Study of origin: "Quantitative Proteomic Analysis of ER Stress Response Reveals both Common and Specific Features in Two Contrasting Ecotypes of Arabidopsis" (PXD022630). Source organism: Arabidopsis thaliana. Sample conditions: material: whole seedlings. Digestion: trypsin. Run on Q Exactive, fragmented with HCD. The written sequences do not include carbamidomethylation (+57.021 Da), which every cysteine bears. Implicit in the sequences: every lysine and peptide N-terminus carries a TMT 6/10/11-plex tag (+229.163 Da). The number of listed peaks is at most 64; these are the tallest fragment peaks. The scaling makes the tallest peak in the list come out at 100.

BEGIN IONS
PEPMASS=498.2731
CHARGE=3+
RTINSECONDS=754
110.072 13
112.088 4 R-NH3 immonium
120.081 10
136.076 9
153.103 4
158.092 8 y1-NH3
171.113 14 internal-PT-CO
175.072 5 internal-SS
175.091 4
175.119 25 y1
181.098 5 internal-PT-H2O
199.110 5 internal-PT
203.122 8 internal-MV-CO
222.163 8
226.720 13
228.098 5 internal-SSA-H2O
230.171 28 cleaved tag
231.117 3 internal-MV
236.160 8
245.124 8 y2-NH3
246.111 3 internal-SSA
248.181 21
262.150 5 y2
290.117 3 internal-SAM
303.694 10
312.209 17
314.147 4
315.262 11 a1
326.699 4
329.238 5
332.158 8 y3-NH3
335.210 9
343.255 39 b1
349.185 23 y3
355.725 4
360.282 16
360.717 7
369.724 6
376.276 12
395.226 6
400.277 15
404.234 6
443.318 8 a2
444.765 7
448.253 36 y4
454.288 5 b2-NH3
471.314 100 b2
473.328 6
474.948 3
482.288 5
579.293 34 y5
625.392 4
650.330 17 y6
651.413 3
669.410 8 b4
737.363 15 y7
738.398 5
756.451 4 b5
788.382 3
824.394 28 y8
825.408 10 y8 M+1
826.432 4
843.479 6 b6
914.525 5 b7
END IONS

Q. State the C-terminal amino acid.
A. R, that is, arginine.

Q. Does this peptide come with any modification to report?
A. No modifications to list.

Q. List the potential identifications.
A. IQPTSSAMVSSR (0.90)

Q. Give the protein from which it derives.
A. Coatomer subunit beta-1 (At4g31480, Q9SV21), residues 499 to 510; number of other genes with the same peptide: 1.

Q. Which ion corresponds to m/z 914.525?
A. Ion b7 is the peak at m/z 914.525: the first 7 residues (IQPTSSA), charge 1+.